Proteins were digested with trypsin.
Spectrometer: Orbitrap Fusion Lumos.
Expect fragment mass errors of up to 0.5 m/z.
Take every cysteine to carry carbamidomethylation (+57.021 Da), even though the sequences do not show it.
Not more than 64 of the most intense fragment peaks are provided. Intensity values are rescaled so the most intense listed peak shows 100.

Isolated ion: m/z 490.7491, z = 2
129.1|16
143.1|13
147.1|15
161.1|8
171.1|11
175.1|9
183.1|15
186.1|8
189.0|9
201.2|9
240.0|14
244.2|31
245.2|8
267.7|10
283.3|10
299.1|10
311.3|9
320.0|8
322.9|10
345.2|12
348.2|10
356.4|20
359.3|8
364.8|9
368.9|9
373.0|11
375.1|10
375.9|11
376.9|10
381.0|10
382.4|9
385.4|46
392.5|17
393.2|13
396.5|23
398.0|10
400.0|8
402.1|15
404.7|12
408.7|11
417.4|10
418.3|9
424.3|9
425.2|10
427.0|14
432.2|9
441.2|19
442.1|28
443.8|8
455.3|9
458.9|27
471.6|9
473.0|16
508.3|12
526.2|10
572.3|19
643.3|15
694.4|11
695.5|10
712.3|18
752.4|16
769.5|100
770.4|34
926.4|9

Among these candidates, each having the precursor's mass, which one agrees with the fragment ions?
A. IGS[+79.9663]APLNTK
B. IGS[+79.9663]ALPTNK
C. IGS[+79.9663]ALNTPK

IGS[+79.9663]ALNTPK, candidate C.

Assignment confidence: confident
Assignments:
129.1 → y1-H2O
143.1 → a2
147.1 → y1
171.1 → b2
240.0 → b3-H3PO4
244.2 → y2
320.0 → b3-H2O
345.2 → y3
385.4 → y8-H3PO4++
441.2 → y4-H2O
572.3 → y5
643.3 → y6
712.3 → y7-H3PO4
769.5 → y8-H3PO4
770.4 → y8-H3PO4 isotope